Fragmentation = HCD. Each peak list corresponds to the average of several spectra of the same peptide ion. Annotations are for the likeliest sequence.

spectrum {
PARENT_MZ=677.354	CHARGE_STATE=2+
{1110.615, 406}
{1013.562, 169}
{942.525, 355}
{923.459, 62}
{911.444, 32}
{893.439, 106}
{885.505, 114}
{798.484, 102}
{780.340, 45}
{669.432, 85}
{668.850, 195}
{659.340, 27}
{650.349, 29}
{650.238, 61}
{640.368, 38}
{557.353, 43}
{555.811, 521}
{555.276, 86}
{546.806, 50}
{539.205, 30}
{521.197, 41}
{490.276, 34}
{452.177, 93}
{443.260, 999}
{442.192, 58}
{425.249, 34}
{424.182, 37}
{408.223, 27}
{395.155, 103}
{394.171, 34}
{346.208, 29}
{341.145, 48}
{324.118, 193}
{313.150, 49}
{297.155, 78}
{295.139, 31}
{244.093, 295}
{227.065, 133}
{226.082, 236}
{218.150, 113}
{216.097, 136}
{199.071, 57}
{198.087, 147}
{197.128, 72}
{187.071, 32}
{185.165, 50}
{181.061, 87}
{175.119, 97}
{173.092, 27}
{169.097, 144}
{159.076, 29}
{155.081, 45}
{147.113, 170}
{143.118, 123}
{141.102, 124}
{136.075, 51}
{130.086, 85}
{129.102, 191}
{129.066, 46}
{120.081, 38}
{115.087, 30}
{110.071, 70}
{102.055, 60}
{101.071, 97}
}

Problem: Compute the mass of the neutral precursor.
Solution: M = (m/z − 1.00728) × 2 = 1352.693 Da.

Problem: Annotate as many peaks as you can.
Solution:
| m/z | ion |
|---|---|
| 147.113 | y1 +K |
| 218.150 | y2 +A |
| 346.208 | y3 +Q |
| 443.260 | y4 +P |
| 669.432 | y6 +LL |
| 885.505 | y8 +SE |
| 942.525 | y9 +G |
| 1013.562 | y10 +A |
| 1110.615 | y11 +P |
| 555.811 | y11^2+ |
| 244.093 | b2 +QD |
| 341.145 | b3 +P |
| 911.444 | b9 |
| 129.102 | y1-H2O |
| 130.086 | y1-NH3 |
| 425.249 | y4-H2O |
| 546.806 | y11-H2O^2+ |
| 226.082 | b2-H2O |
| 227.065 | b2-NH3 |
| 324.118 | b3-NH3 |
| 394.171 | b4-H2O |
| 395.155 | b4-NH3 |
| 452.177 | b5-NH3 |
| 539.205 | b6-NH3 |
| 893.439 | b9-H2O |
| 101.071 | a1 |
| 216.097 | a2 |
| 313.150 | a3 |
| 129.066 | int. AG |
| 141.102 | int. PA-CO |
| 169.097 | int. PA |
| 297.155 | int. PQA |
| 442.192 | int. PAGSE |
| 555.276 | int. PAGSEL |
| 102.055 | imm E |

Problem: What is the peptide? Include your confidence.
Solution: QDPAGSELLPQAK [99%]

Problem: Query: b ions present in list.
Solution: b2, b3 and b9.

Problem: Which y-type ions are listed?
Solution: y1, y2, y3, y4, y6, y8, y9, y10 and y11.

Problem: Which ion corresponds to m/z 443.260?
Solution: That's y4 at m/z 443.260, in other words the last 4 residues (PQAK), charge 1+.